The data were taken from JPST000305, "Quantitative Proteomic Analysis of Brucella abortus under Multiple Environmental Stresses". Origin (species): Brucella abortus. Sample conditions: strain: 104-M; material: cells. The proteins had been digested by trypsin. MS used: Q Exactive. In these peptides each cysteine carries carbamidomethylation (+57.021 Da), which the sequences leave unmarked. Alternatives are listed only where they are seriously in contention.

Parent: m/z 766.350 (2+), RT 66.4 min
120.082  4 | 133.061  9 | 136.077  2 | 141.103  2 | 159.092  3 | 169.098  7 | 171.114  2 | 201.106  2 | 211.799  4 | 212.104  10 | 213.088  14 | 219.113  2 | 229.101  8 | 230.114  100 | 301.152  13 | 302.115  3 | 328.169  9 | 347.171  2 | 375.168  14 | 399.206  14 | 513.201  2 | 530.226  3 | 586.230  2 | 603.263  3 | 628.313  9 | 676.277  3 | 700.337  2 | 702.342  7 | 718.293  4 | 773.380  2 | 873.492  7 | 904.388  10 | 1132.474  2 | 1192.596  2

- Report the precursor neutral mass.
  1530.685 Da, from (m/z − 1.00728) × 2.

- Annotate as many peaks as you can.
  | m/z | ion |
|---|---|
| 133.061 | y1 |
| 230.114 | y2 |
| 301.152 | y3 |
| 628.313 | y6 |
| 302.115 | b2 |
| 530.226 | b4 |
| 904.388 | b7 |
| 1132.474 | b9 |
| 212.104 | y2-18 |
| 213.088 | y2-17 |
| 141.103 | internal AP-28 |
| 169.098 | internal AP |
| 171.114 | internal VA |
| 201.106 | internal PM-28 |
| 229.101 | internal PM |
| 328.169 | internal PMV |
| 375.168 | internal PNY |
| 399.206 | internal PMVA |
| 603.263 | internal PNYPM |
| 136.077 | imm Y |
| 159.092 | imm W |

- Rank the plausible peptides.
  - WDLDPNYPMVAPN, 99%

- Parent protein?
  Transcriptional regulator (BruAb1_0591, Q57EG5), residues 109 to 121.

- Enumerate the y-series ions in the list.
  y1, y2, y3 and y6.

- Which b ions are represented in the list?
  b2, b4, b7 and b9.

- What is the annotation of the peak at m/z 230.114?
  m/z: 230.114 | Ion: y2 | Description: the last 2 residues (PN), charge 1+